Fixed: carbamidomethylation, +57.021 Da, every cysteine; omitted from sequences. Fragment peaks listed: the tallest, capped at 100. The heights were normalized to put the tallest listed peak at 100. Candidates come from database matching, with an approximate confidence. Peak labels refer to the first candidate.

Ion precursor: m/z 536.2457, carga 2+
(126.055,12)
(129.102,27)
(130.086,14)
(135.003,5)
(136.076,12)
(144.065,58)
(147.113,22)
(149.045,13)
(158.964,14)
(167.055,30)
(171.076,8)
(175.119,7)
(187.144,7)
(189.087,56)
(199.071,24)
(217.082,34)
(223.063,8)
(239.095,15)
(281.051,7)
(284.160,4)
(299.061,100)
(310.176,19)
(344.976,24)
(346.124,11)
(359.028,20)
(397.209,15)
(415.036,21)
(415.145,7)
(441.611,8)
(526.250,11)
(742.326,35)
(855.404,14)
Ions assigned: y1 147.113 | y2 310.176 | y3 397.209 | y4 526.250 | y6 742.326 | y7 855.404 | b2 217.082 | y1-H2O 129.102 | y1-NH3 130.086 | b2-H2O 199.071 | a2 189.087 | internal SEE 346.124 | imm. Y 136.076
Putative peptide: DTLSEESYK
Conf.: 0.99
Modifications: none
Theoretical neutral mass: 1070.4768 Da
Precursor error: +0.1 ppm
Explained intensity: 44%
Bonds covered: 6 of 8

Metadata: Sample origin: Rattus norvegicus. Conditions of this sample: method: nanoLC-MS/MS, data-dependent acquisition, label-free. The digest was prepared with trypsin.